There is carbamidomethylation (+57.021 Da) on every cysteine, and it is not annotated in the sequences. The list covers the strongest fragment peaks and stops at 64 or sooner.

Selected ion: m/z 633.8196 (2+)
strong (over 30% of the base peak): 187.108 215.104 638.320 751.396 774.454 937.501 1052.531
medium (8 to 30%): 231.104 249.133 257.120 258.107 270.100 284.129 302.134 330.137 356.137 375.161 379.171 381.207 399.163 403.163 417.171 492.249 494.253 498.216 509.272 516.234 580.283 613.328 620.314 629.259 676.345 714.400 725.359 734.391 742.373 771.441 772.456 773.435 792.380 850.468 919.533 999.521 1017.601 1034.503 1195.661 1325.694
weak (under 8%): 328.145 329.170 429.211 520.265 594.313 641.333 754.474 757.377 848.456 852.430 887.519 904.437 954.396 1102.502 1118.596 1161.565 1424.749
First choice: DVDSVLEQYAK (99%)
Modifications: none | Calculated mass: 1265.6139 Da | Cleavages seen: 7 of 10 | Source protein: Uridine/cytidine kinase UKL1, chloroplastic (UKL2, Q9LK34) | Organism: Arabidopsis thaliana | Order not shown by the fragments: D1-V2, Y9-K11
Ion assignments: {"a2": 187.11, "b2": 215.10, "internal EQ": 258.11, "a3": 302.13, "y3": 381.21, "y4-NH3": 492.25, "b5-H2O": 498.22, "y4": 509.27, "b5": 516.23, "y5-H2O": 620.31, "y5": 638.32, "y6": 751.40, "y7": 850.47, "y8": 937.50, "y9-H2O": 1034.50, "y9": 1052.53, "b10-H2O": 1102.50}

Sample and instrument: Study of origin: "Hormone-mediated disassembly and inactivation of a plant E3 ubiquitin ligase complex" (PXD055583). The sample was sourced from Arabidopsis thaliana. Proteolysis was carried out with trypsin. Which instrument? TripleTOF 5600.